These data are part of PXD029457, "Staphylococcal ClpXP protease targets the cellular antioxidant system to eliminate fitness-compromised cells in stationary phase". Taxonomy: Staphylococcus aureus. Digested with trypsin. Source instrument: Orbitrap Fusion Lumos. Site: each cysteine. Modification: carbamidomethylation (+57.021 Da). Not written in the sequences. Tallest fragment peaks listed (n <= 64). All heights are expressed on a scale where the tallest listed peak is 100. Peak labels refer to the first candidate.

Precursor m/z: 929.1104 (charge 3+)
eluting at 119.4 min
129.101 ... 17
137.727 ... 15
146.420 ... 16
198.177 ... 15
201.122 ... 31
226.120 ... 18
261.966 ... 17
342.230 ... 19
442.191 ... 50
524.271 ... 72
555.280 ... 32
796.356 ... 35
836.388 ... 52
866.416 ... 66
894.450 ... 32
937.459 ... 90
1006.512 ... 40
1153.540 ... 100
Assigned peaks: 524.271: y4, 866.416: y7 +DQV, 937.459: y8 +A, 1153.540: y10 +SE, 836.388: b7, 129.101: y1-18, 201.122: internal LS, 226.120: internal PQ, 442.191: internal PQTD, 555.280: internal PQTDI
Rank 1: VAEFEM(+15.99)LPQTDIELSEADQVTFEK
Confidence in the match: 0.60
Other candidates: something else [0.40]